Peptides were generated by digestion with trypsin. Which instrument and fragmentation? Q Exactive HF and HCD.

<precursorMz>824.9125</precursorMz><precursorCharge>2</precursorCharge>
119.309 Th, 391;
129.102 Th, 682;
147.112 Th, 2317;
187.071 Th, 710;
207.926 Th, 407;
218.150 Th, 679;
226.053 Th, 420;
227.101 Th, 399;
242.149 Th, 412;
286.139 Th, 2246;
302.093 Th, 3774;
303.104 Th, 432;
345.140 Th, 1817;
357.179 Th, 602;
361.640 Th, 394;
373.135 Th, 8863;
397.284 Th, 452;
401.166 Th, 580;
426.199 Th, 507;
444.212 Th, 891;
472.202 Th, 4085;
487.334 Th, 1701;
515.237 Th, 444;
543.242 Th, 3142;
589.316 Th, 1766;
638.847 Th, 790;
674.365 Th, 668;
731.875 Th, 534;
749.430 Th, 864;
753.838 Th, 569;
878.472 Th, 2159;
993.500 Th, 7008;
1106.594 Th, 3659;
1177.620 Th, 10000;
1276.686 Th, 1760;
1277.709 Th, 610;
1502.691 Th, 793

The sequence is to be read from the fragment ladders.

Since the precursor at m/z 824.9125 has charge 2+, its neutral mass is 1647.810 Da.

Starting from water plus a proton (19.018), the y series reads from the C-terminus:
y1 147.112: +128.094 = K
y2 218.150: +71.038 = A
y4 487.334: +269.184 = a mass that would fit L/I + R
y6 749.430: +262.096 = a mass that would fit D + F, or M + M
y7 878.472: +129.042 = E
y8 993.500: +115.028 = D
y9 1106.594: +113.094 = L/I
y10 1177.620: +71.026 = A
y11 1276.686: +99.066 = V
The whole peptide (MH+) lies 372.13 above the last y ion, matching a gap, not read here

Stepping through the b ions from the N-terminus, beginning from a proton (1.007):
b(n) 187.071: +186.064 = a mass that would fit W, or A + D, or E + G
b(n) 302.093: +115.022 = D
b(n) 373.135: +71.042 = A
b(n) 472.202: +99.067 = V
b(n) 543.242: +71.040 = A

Together the steps give (186.064 Da)DAVALDE(262.096 Da)(269.184 Da)AK, with each open stretch written as its mass. L is written for L/I.

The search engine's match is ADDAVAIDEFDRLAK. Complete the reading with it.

Gap 186.064 -> AD (186.064)
Gap 262.096 -> FD (262.095)
Gap 269.184 -> RL (269.185)
The whole peptide comes to 1647.810 Da, against 1647.810 measured.

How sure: 0.99
Peaks accounted for:
147.11  y1 +K
218.15  y2 +A
487.33  y4 +RL
749.43  y6 +FD
878.47  y7 +E
993.50  y8 +D
1106.59  y9 +I
1177.62  y10 +A
589.32  y10++
1276.69  y11 +V
638.85  y11++
674.37  y12++ +A
731.88  y13++ +D
187.07  b2 +AD
302.09  b3 +D
373.14  b4 +A
472.20  b5 +V
543.24  b6 +A
129.10  y1-H2O
345.14  a4
242.15  internal AVA
286.14  internal DAV
357.18  internal DAVA
401.17  internal DDAV